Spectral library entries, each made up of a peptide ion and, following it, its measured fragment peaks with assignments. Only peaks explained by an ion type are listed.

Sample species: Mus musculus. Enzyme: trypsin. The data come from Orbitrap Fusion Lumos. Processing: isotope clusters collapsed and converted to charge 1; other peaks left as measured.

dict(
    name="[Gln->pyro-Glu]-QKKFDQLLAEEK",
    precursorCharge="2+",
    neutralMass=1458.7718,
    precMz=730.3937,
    data=[(129.102, 2, "y(1)-H2O"), (147.113, 1, "y(1)"), (240.133, 1, "b(2)"), (258.144, 1, "y(2)-H2O"), (276.153, 4, "y(2)"), (368.229, 2, "b(3)"), (476.235, 2, "y(4)"), (515.297, 1, "b(4)"), (589.318, 1, "y(5)"), (630.323, 2, "b(5)"), (830.458, 1, "y(7)"), (871.465, 2, "b(7)"), (945.487, 4, "y(8)"), (984.550, 2, "b(8)"), (1055.586, 1, "b(9)"), (1092.553, 5, "y(9)"), (1184.636, 2, "b(10)"), (1220.645, 3, "y(10)"), (1459.780, 100, "prec")]
)
How sure: 0.99

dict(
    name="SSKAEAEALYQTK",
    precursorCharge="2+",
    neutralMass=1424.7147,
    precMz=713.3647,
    data=[(129.102, 47, "y(1)-H2O"), (130.086, 2, "y(1)-NH3"), (136.076, 11, "imm(Y)"), (147.076, 2, "a(2)"), (147.113, 6, "y(1)"), (175.071, 2, "b(2)"), (200.139, 1, "int. KA"), (201.086, 4, "int. AE"), (216.133, 4, "int. SK"), (230.150, 5, "y(2)-H2O"), (248.160, 11, "y(2)"), (285.155, 3, "b(3)-H2O"), (292.128, 3, "int. YQ"), (303.166, 10, "b(3)"), (356.192, 15, "b(4)-H2O"), (358.208, 4, "y(3)-H2O"), (359.193, 3, "y(3)-NH3"), (374.203, 22, "b(4)"), (376.220, 6, "y(3)"), (485.235, 4, "b(5)-H2O"), (503.246, 21, "b(5)"), (539.282, 19, "y(4)"), (574.282, 8, "b(6)"), (652.367, 9, "y(5)"), (685.312, 2, "b(7)-H2O"), (703.324, 5, "b(7)"), (723.403, 22, "y(6)"), (774.363, 5, "b(8)"), (852.445, 28, "y(7)"), (869.439, 1, "b(9)-H2O"), (887.450, 14, "b(9)"), (923.482, 52, "y(8)"), (1034.515, 5, "y(9)-H2O"), (1050.508, 7, "b(10)"), (1052.524, 68, "y(9)"), (1105.544, 3, "y(10)-H2O"), (1123.562, 100, "y(10)"), (1178.569, 9, "b(11)"), (1233.635, 3, "y(11)-H2O"), (1251.656, 62, "y(11)"), (1279.612, 3, "b(12)"), (1320.684, 1, "y(12)-H2O"), (1338.691, 10, "y(12)")]
)
How sure: 0.99